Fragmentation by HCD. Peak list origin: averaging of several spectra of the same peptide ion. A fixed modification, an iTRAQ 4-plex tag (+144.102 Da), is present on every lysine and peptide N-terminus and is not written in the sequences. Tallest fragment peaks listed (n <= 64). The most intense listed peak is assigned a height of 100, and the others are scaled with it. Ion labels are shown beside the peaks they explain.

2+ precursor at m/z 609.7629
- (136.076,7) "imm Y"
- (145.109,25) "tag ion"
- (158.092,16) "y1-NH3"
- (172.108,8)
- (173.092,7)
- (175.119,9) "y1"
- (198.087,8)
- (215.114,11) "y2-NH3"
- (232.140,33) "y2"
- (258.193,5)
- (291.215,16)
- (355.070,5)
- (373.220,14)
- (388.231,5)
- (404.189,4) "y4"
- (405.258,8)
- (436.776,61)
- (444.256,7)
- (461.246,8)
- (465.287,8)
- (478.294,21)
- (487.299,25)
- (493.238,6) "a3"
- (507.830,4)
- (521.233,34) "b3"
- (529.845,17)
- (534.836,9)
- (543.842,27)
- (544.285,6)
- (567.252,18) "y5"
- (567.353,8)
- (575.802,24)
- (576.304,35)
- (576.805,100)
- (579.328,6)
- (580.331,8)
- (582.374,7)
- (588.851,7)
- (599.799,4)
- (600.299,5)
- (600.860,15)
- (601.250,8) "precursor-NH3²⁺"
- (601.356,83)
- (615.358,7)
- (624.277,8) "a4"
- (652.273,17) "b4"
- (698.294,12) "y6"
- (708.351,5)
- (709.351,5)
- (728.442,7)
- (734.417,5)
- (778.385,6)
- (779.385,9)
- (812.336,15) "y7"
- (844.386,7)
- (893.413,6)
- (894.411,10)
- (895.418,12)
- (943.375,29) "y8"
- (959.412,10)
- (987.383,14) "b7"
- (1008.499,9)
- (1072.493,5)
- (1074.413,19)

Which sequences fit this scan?
1. MMNMYGDGR: 99%

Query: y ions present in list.
y1, y2, y4, y5, y6, y7 and y8.